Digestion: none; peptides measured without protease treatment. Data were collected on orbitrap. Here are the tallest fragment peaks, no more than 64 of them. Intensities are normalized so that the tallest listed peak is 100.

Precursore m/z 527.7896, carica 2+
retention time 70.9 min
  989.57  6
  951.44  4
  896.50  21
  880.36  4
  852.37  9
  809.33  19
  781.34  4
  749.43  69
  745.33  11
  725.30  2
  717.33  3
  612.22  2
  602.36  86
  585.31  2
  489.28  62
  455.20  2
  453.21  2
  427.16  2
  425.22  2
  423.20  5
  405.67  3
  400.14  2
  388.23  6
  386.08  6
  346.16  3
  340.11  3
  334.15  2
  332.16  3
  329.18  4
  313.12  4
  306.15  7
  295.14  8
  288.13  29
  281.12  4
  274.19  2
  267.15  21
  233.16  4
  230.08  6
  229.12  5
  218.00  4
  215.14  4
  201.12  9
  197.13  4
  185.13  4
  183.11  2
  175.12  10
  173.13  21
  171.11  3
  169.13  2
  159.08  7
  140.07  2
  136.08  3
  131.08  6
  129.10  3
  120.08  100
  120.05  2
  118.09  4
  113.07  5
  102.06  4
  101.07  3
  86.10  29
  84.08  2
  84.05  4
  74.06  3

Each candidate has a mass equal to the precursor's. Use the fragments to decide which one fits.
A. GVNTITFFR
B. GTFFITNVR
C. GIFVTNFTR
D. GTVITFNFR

GTFFITNVR, option B. The number of matched b and y ions is 1 for A, 10 for B, 2 for C and 3 for D.

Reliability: high, 99%
Explained peaks: y1 175.12; y2 274.19; y3 388.23; y4 489.28; y5 602.36; y6 749.43; y7 896.50; b2 159.08; b3 306.15; b4 453.21; b3-H2O 288.13; a2 131.08; a4 425.22; internal-IT-H2O 197.13; internal-IT 215.14; internal-FF-CO 267.15; internal-FF 295.14; internal-ITN 329.18; Imm-T 74.06; Imm-L/I 86.10; Imm-F 120.08